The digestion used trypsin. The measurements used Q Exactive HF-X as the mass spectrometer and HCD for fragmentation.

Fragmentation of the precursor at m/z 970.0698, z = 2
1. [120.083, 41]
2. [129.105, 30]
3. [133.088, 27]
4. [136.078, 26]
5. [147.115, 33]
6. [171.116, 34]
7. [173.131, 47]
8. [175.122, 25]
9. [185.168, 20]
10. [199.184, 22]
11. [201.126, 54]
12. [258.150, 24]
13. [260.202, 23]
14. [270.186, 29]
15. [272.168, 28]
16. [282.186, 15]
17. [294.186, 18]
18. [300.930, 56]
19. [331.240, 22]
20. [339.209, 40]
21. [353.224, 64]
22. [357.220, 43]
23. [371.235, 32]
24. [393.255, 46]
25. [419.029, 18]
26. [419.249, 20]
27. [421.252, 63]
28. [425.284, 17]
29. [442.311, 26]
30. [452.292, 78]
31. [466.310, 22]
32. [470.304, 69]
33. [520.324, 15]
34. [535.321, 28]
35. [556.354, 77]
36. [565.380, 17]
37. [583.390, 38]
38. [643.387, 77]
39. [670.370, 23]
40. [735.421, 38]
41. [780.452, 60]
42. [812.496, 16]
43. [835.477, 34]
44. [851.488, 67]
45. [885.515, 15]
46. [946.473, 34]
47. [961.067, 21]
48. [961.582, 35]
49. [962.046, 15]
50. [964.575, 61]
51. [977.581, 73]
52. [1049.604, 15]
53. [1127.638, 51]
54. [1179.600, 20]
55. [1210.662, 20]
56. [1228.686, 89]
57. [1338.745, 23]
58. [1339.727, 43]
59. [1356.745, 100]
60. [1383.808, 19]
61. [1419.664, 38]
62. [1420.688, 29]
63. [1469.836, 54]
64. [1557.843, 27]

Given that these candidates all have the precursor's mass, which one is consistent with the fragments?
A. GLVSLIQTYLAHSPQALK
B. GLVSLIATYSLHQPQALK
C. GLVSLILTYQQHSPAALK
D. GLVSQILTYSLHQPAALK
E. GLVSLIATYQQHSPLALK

Result: A, GLVSLIQTYLAHSPQALK. Matched b and y ions per candidate: 19 for A, 13 for B, 13 for C, 11 for D and 12 for E.

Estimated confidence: near certain, 99%
Interpreted peaks: 147.115 (y1), 260.202 (y2), 331.240 (y3), 556.354 (y5), 643.387 (y6), 780.452 (y7), 851.488 (y8), 964.575 (y9), 1127.638 (y10), 1228.686 (y11), 1356.745 (y12), 1469.836 (y13), 735.421 (y13^2), 835.477 (y15^2), 171.116 (b2), 270.186 (b3), 357.220 (b4), 470.304 (b5), 583.390 (b6), 812.496 (b8), 129.105 (y1-H2O), 1338.745 (y12-H2O), 1339.727 (y12-NH3), 670.370 (y12-NH3^2), 339.209 (b4-H2O), 452.292 (b5-H2O), 565.380 (b6-H2O), 442.311 (a5), 961.067 (precursor-H2O^2), 173.131 (internal-SL-CO), 201.126 (internal-SL), 136.078 (imm(Y))